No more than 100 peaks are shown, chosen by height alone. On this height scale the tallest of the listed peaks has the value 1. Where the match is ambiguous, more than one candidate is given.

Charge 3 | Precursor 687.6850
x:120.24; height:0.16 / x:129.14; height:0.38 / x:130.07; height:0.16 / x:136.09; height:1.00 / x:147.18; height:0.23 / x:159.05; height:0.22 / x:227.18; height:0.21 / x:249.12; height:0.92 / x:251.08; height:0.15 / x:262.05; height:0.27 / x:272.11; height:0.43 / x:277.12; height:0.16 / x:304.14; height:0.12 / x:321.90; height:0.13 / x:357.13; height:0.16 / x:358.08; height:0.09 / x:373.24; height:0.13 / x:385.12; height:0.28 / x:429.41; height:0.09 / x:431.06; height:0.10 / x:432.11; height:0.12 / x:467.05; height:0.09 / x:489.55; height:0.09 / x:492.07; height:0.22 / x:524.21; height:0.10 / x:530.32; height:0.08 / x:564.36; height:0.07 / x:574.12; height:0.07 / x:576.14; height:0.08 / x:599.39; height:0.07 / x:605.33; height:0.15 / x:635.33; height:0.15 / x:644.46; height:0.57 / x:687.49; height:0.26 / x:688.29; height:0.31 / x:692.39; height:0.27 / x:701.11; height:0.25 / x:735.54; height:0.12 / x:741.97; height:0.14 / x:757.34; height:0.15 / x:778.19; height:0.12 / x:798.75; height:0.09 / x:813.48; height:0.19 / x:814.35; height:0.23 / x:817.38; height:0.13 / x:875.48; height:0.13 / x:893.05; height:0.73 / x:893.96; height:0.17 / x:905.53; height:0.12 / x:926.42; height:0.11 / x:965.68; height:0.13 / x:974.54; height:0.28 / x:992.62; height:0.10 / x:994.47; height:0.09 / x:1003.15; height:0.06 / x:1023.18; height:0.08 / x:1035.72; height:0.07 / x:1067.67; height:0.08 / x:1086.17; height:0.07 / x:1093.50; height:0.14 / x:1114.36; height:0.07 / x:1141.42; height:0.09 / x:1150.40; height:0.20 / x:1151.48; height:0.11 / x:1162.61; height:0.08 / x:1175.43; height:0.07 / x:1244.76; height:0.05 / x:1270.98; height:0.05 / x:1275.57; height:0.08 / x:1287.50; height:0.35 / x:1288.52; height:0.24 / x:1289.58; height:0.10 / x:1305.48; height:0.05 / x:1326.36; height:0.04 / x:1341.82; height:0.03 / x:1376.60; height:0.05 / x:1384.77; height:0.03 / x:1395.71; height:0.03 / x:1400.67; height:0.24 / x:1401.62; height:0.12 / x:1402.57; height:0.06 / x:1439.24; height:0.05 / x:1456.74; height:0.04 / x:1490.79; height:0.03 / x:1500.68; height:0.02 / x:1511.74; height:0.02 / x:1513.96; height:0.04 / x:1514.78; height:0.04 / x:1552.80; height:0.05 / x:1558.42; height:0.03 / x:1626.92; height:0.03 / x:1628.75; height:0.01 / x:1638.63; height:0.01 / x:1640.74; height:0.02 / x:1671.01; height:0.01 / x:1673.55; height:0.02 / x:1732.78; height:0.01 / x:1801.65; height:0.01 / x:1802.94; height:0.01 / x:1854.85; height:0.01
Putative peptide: IYSALILHDDEVSITEDK
Est. probability: 99%
Modified residues: none | Molecular formula: C91H145N21O33 | Calculated mass: 2060.0314 Da | Precursor mass error: +0.9 ppm | Intensity explained: 52% | Bond coverage: 13 of 17 | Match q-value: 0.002 | Precursor neutral mass: 2060.033 Da | Stretches of unproven order: S3-A4, E11-V12, T15-E16
Annotated peaks: 136.09: imm Y | 249.12: a2 | 893.05: y16 2+ | 644.46: y11 2+ | 129.14: y1-H2O | 1287.50: y11 | 974.54: y17 2+ | 692.39: y6 | 262.05: y2 | 701.11: y12 2+ | 1288.52: y11 isotope | 1400.67: y12 | 814.35: y14 2+ | 147.18: y1 | 492.07: y4 | 1150.40: y10 | 277.12: b2 | 757.34: y13 2+ | 605.33: y5 | 373.24: y3-H2O | 1401.62: y12 isotope | 1151.48: y10 isotope | 1141.42: b10 | 576.14: y10 2+ | 530.32: b5-H2O | 1456.74: b13 | 1626.92: y14

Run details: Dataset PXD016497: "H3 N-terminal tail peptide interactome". The sample material stems from Xenopus laevis. Sample details: material: egg extract; extract: biotinylated H3.3 N-terminal tail peptide pull-down, streptavidin beads. The proteins had been digested by trypsin. Setup: Orbitrap Fusion, HCD. Expect fragment mass errors of up to 0.5 m/z.